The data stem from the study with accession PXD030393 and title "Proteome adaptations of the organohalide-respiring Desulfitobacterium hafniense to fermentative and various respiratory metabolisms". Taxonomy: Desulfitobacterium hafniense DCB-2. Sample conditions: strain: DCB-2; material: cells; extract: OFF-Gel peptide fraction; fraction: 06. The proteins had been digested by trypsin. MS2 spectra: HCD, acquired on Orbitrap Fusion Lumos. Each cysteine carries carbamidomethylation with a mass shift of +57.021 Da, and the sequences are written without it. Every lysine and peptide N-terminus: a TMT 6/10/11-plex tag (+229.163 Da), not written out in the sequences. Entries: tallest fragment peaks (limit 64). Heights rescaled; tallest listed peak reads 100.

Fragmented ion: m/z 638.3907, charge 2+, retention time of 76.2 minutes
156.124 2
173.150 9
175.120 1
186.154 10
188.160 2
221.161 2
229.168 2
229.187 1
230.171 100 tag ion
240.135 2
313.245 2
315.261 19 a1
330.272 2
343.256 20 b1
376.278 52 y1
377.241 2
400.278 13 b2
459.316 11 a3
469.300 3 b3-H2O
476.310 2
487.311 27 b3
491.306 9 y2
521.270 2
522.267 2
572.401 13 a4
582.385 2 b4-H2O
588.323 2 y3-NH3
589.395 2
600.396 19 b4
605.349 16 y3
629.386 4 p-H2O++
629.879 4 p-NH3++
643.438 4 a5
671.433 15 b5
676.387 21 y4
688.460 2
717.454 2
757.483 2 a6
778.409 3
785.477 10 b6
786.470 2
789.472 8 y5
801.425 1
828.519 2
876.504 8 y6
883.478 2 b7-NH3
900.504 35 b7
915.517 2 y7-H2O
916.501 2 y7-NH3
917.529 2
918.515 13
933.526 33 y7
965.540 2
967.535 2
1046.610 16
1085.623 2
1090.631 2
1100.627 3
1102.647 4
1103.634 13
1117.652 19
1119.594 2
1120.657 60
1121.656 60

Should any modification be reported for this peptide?
Modifications to report: none.

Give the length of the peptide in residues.
Peptide length = 8 residues.

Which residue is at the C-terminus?
Lysine [K].

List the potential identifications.
1. LGSLANDK | firm

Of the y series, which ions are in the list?
y1, y2, y3, y4, y5, y6 and y7.

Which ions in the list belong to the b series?
b1, b2, b3, b4, b5, b6 and b7.

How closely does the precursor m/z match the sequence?
Compared with the calculated m/z (638.3873), the error amounts to +5.4 ppm.

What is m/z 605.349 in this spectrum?
The ion observed at m/z 605.349 is y3. It represents the last 3 residues (NDK), charge 1+.